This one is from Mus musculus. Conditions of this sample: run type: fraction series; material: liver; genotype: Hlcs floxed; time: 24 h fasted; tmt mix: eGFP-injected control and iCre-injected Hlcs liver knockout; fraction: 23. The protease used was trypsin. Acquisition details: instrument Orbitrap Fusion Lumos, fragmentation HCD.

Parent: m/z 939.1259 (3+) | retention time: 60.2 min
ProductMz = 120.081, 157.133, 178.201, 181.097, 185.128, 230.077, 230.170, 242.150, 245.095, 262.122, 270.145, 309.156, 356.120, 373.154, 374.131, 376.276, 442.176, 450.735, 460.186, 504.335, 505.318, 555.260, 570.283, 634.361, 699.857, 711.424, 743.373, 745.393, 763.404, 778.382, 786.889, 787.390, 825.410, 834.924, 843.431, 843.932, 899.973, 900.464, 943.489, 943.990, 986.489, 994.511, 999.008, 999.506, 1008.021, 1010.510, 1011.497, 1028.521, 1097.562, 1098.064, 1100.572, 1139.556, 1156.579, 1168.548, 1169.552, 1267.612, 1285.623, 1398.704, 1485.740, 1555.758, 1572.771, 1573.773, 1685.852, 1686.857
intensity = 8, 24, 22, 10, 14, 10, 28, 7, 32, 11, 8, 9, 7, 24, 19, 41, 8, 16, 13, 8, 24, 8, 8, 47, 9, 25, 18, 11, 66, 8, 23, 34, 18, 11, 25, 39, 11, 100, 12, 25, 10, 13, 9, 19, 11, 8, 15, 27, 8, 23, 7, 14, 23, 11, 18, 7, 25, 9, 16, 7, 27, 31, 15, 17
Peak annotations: a2 (157.133); b2 (185.128); internal ND (230.077); cleaved tag (230.170); b3 (242.150); internal PM(+15.99) (245.095); internal PM(+15.99)Q (373.154); internal GSND (374.131); y1 (376.276); y5(2+) (450.735); internal PM(+15.99)QS (460.186); y2 (505.318); y7-NH3(2+) (570.283); y3 (634.361); y9(2+) (699.857); y10(2+) (743.373); y4-H2O (745.393); y4 (763.404); y11-NH3(2+) (778.382); y11(2+) (786.889); y11(2+)+i (787.390); y12-NH3(2+) (834.924); y12(2+) (843.431); y12(2+)+i (843.932); y13(2+) (899.973); y5 (900.464); y14(2+) (943.489); y14(2+)+i (943.990); y15-NH3(2+) (999.008); y15-NH3(2+)+i (999.506); y6-H2O (1010.510); y6-NH3 (1011.497); y6 (1028.521); y7-NH3 (1139.556); y7 (1156.579); y8-H2O (1267.612); y8 (1285.623); y9 (1398.704); y10 (1485.740); y11 (1572.771); y11+i (1573.773); y12 (1685.852); y12+i (1686.857)
Top hit: ALGSNDPM(+15.99)QSILSSLEQQHEEEK(+229.16)
Probability correct: 0.95
Modifications: oxidation on M8 and a TMT 6/10/11-plex tag on K23 | Molecular formula: C114[13C]4H192N31[15N]O45S | Mass error: +0.5 ppm | Matched intensity: 79% | Cleavages seen: 16 of 22 | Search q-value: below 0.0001 | Organism: Mus musculus | Measured neutral mass: 2814.356 Da